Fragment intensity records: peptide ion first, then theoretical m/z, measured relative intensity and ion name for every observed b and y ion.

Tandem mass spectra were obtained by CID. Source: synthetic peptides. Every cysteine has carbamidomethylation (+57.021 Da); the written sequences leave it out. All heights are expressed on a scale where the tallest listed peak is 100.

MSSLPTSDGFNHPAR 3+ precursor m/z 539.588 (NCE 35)
```text
pic 219.080 intensité 3 "b2"
pic 306.112 intensité 2 "b3"
pic 399.704 intensité 1 "y7++"
pic 419.196 intensité 4 "b4"
pic 551.257 intensité 2 "y10++"
pic 599.784 intensité 100 "y11++"
pic 656.326 intensité 7 "y12++"
pic 699.842 intensité 43 "y13++"
pic 743.358 intensité 35 "y14++"
```

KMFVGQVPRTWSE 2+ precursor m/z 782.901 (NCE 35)
```text
pic 260.143 intensité 4 "b2"
pic 388.190 intensité 1 "y6++"
pic 407.211 intensité 5 "b3"
pic 501.754 intensité 2 "y8++"
pic 506.280 intensité 16 "b4"
pic 522.219 intensité 2 "y4"
pic 563.301 intensité 7 "b5"
pic 572.818 intensité 3 "b10++"
pic 579.799 intensité 3 "y10++"
pic 653.333 intensité 19 "y11++"
pic 665.858 intensité 16 "b11++"
pic 678.321 intensité 7 "y5"
pic 691.360 intensité 15 "b6"
pic 709.374 intensité 74 "b12++"
pic 718.853 intensité 14 "y12++"
pic 775.373 intensité 91 "y6"
pic 790.428 intensité 17 "b7"
pic 874.442 intensité 33 "y7"
pic 887.481 intensité 3 "b8"
pic 1002.500 intensité 16 "y8"
pic 1043.582 intensité 5 "b9"
pic 1059.522 intensité 100 "y9"
pic 1144.630 intensité 3 "b10"
pic 1158.590 intensité 36 "y10"
pic 1305.659 intensité 45 "y11"
pic 1330.709 intensité 2 "b11"
pic 1417.741 intensité 1 "b12"
pic 1436.699 intensité 21 "y12"
```

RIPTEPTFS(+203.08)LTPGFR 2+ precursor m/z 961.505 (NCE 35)
```text
pic 468.293 intensité 5 "b4"
pic 476.262 intensité 17 "y4"
pic 577.309 intensité 1 "y5"
pic 597.336 intensité 61 "b5"
pic 673.354 intensité 2 "b10++"
pic 690.393 intensité 2 "y6"
pic 778.386 intensité 2 "y12++"
pic 795.436 intensité 3 "b7"
pic 883.454 intensité 2 "y14++"
pic 942.504 intensité 3 "b8"
pic 980.505 intensité 5 "y7"
pic 1127.573 intensité 5 "y8"
pic 1228.621 intensité 2 "y9"
pic 1325.674 intensité 100 "y10"
pic 1446.747 intensité 8 "b11"
pic 1454.716 intensité 4 "y11"
pic 1555.764 intensité 2 "y12"
pic 1600.822 intensité 1 "b13"
pic 1652.817 intensité 29 "y13"
pic 1747.890 intensité 7 "b14"
pic 1765.901 intensité 12 "y14"
```

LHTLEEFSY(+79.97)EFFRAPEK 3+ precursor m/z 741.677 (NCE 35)
```text
pic 233.145 intensité 1 "b4++"
pic 251.150 intensité 25 "b2"
pic 352.198 intensité 3 "b3"
pic 373.208 intensité 8 "y3"
pic 374.211 intensité 3 "y6++"
pic 444.245 intensité 11 "y4"
pic 447.745 intensité 7 "y7++"
pic 465.282 intensité 2 "b4"
pic 479.237 intensité 1 "b8++"
pic 512.267 intensité 2 "y8++"
pic 594.325 intensité 4 "b5"
pic 600.346 intensité 7 "y5"
pic 633.781 intensité 2 "y9++"
pic 665.274 intensité 4 "b10++"
pic 677.297 intensité 19 "y10++"
pic 723.367 intensité 48 "b6"
pic 747.415 intensité 3 "y6"
pic 750.832 intensité 7 "y11++"
pic 812.342 intensité 3 "b12++"
pic 815.353 intensité 10 "y12++"
pic 870.436 intensité 6 "b7"
pic 879.874 intensité 13 "y13++"
pic 890.393 intensité 6 "b13++"
pic 894.483 intensité 4 "y7"
pic 925.911 intensité 8 "b14++"
pic 936.416 intensité 67 "y14++"
pic 957.468 intensité 2 "b8"
pic 974.438 intensité 2 "b15++"
pic 986.940 intensité 100 "y15++"
pic 1023.526 intensité 2 "y8"
pic 1038.959 intensité 14 "b16++"
pic 1055.469 intensité 4 "y16++"
pic 1353.588 intensité 2 "y10"
```

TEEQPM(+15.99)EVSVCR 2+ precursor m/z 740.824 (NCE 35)
```text
pic 231.098 intensité 6 "b2"
pic 335.150 intensité 9 "y2"
pic 360.140 intensité 8 "b3"
pic 434.218 intensité 7 "y3"
pic 488.199 intensité 22 "b4"
pic 497.228 intensité 26 "y8++"
pic 521.250 intensité 51 "y4"
pic 561.258 intensité 7 "y9++"
pic 585.251 intensité 2 "b5"
pic 620.318 intensité 11 "y5"
pic 625.779 intensité 19 "y10++"
pic 749.361 intensité 6 "y6"
pic 861.329 intensité 4 "b7"
pic 896.396 intensité 4 "y7"
pic 960.398 intensité 21 "b8"
pic 993.449 intensité 100 "y8"
pic 1047.430 intensité 3 "b9"
pic 1121.508 intensité 10 "y9"
pic 1146.498 intensité 4 "b10"
pic 1250.550 intensité 5 "y10"
pic 1306.529 intensité 2 "b11"
```

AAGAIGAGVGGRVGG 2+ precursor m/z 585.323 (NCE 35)
```text
pic 200.103 intensité 5 "b3"
pic 232.129 intensité 6 "y3"
pic 271.140 intensité 18 "b4"
pic 384.224 intensité 27 "b5"
pic 388.230 intensité 7 "y4"
pic 441.246 intensité 10 "b6"
pic 445.252 intensité 26 "y5"
pic 450.257 intensité 7 "y11++"
pic 469.762 intensité 53 "b12++"
pic 485.775 intensité 3 "y12++"
pic 502.273 intensité 80 "y6"
pic 512.283 intensité 28 "b7"
pic 514.286 intensité 10 "y13++"
pic 519.296 intensité 100 "b13++"
pic 547.807 intensité 35 "b14++"
pic 549.804 intensité 2 "y14++"
pic 569.304 intensité 10 "b8"
pic 601.342 intensité 17 "y7"
pic 658.363 intensité 63 "y8"
pic 668.373 intensité 38 "b9"
pic 725.394 intensité 17 "b10"
pic 729.400 intensité 22 "y9"
pic 782.416 intensité 6 "b11"
pic 786.422 intensité 95 "y10"
pic 899.506 intensité 22 "y11"
pic 938.517 intensité 26 "b12"
pic 1027.564 intensité 2 "y13"
pic 1037.585 intensité 1 "b13"
```

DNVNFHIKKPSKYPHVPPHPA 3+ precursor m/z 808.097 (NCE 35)
```text
pic 324.167 intensité 3 "y3"
pic 329.146 intensité 1 "b3"
pic 364.162 intensité 1 "b6++"
pic 377.703 intensité 2 "y7++"
pic 421.219 intensité 1 "y4"
pic 426.230 intensité 3 "y8++"
pic 443.188 intensité 1 "b4"
pic 484.751 intensité 2 "b8++"
pic 507.761 intensité 2 "y9++"
pic 518.272 intensité 26 "y5"
pic 548.799 intensité 2 "b9++"
pic 571.809 intensité 4 "y10++"
pic 590.257 intensité 6 "b5"
pic 597.325 intensité 2 "b10++"
pic 615.325 intensité 2 "y11++"
pic 617.341 intensité 4 "y6"
pic 640.841 intensité 2 "b11++"
pic 663.851 intensité 9 "y12++"
pic 704.888 intensité 10 "b12++"
pic 727.316 intensité 13 "b6"
pic 727.899 intensité 8 "y13++"
pic 754.399 intensité 7 "y7"
pic 786.420 intensité 24 "b13++"
pic 791.946 intensité 14 "y14++"
pic 840.400 intensité 12 "b7"
pic 848.488 intensité 4 "y15++"
pic 851.452 intensité 18 "y8"
pic 903.476 intensité 5 "b15++"
pic 917.018 intensité 4 "y16++"
pic 953.010 intensité 46 "b16++"
pic 968.495 intensité 4 "b8"
pic 990.552 intensité 5 "y17++"
pic 1001.536 intensité 5 "b17++"
pic 1014.516 intensité 4 "y9"
pic 1047.573 intensité 8 "y18++"
pic 1096.590 intensité 7 "b9"
pic 1118.592 intensité 100 "b19++"
pic 1142.611 intensité 1 "y10"
pic 1229.643 intensité 2 "y11"
pic 1326.695 intensité 3 "y12"
```

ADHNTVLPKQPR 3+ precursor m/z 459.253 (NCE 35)
```text
pic 187.071 intensité 2 "b2"
pic 272.172 intensité 6 "y2"
pic 313.193 intensité 89 "y5++"
pic 319.648 intensité 2 "b6++"
pic 324.130 intensité 9 "b3"
pic 369.735 intensité 19 "y6++"
pic 400.230 intensité 21 "y3"
pic 424.717 intensité 4 "b8++"
pic 438.173 intensité 6 "b4"
pic 469.793 intensité 6 "y8++"
pic 526.814 intensité 47 "y9++"
pic 528.325 intensité 19 "y4"
pic 539.221 intensité 6 "b5"
pic 595.344 intensité 38 "y10++"
pic 625.378 intensité 100 "y5"
pic 638.289 intensité 32 "b6"
pic 652.857 intensité 6 "y11++"
pic 738.462 intensité 9 "y6"
pic 751.373 intensité 23 "b7"
```

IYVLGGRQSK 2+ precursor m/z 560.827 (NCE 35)
```text
pic 234.145 intensité 2 "y2"
pic 277.155 intensité 68 "b2"
pic 316.677 intensité 1 "y6++"
pic 362.203 intensité 1 "y3"
pic 373.219 intensité 11 "y7++"
pic 376.223 intensité 48 "b3"
pic 422.754 intensité 58 "y8++"
pic 444.259 intensité 2 "b8++"
pic 489.307 intensité 5 "b4"
pic 504.285 intensité 37 "y9++"
pic 518.305 intensité 4 "y4"
pic 546.329 intensité 3 "b5"
pic 575.326 intensité 14 "y5"
pic 632.347 intensité 100 "y6"
pic 745.432 intensité 80 "y7"
pic 759.451 intensité 4 "b7"
pic 844.500 intensité 55 "y8"
pic 887.510 intensité 5 "b8"
pic 974.542 intensité 10 "b9"
pic 1007.563 intensité 3 "y9"
```

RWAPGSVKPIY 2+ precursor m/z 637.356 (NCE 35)
```text
pic 182.081 intensité 2 "y1"
pic 295.165 intensité 3 "y2"
pic 343.188 intensité 4 "b2"
pic 392.218 intensité 32 "y3"
pic 414.225 intensité 17 "b3"
pic 430.747 intensité 1 "y8++"
pic 490.277 intensité 16 "b9++"
pic 511.278 intensité 2 "b4"
pic 520.313 intensité 6 "y4"
pic 546.819 intensité 27 "b10++"
pic 568.299 intensité 2 "b5"
pic 619.381 intensité 8 "y5"
pic 655.331 intensité 3 "b6"
pic 754.399 intensité 26 "b7"
pic 860.488 intensité 4 "y8"
pic 882.494 intensité 100 "b8"
pic 1092.631 intensité 6 "b10"
pic 1117.604 intensité 1 "y10"
```